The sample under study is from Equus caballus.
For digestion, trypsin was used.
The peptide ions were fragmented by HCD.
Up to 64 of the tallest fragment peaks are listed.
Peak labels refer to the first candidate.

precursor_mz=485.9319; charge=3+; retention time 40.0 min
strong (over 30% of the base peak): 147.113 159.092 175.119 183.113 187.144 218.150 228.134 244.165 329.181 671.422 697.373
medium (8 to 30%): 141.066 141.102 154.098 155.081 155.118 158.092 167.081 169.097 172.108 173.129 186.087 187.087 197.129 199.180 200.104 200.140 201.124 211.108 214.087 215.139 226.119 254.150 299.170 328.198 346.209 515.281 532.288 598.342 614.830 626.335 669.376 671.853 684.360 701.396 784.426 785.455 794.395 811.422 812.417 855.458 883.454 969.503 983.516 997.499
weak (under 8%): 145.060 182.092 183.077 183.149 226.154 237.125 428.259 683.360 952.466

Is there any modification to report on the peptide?
No, none.

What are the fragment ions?
147.11 (y1 +K); 218.15 (y2 +A); 346.21 (y3 +Q); 532.29 (y4 +W); 515.28 (y9^2); 614.83 (y11^2 +AQ); 671.85 (y12^2 +N); 228.13 (b2 +LN); 299.17 (b3 +A); 201.12 (y2-NH3); 328.20 (y3-H2O); 329.18 (y3-NH3); 211.11 (b2-NH3); 200.14 (a2); 159.09 (immonium W)

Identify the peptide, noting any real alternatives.
LNAQGRVNAWQAK
Est. probability: 99%